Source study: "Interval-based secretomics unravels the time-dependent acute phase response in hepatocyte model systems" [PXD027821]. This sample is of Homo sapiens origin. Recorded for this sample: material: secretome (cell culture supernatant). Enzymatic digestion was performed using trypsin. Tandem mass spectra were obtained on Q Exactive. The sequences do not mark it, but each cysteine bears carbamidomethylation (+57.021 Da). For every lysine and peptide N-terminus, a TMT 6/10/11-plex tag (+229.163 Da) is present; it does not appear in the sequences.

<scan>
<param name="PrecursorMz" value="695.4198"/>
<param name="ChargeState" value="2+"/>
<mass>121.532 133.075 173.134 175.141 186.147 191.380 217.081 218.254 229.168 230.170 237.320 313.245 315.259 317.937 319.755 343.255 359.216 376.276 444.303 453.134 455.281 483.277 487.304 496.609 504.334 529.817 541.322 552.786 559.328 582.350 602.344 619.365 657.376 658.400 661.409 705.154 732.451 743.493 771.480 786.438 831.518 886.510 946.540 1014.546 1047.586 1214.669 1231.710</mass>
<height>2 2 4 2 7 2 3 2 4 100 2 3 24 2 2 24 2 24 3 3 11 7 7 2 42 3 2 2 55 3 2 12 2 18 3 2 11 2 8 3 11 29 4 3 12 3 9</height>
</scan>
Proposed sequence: ITDVLDQK - 0.99
Modified residues: only the fixed ones
Theoretical neutral mass: 1388.8281 Da
Bonds covered: 7 of 7
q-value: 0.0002
Order not fixed by the main ion series: none
Assigned peaks: y1+ (376.276), y2+ (504.334), y3+ (619.365), y4+ (732.451), y5+ (831.518), y6+ (946.540), y7+ (1047.586), b1+ (343.255), b2+ (444.303), b3+ (559.328), b4+ (658.400), b5+ (771.480), b6+ (886.510), y2-NH3+ (487.304), y3-NH3+ (602.344), b3-H2O+ (541.322), a1+ (315.259), internal TD (217.081), tag ion (230.170)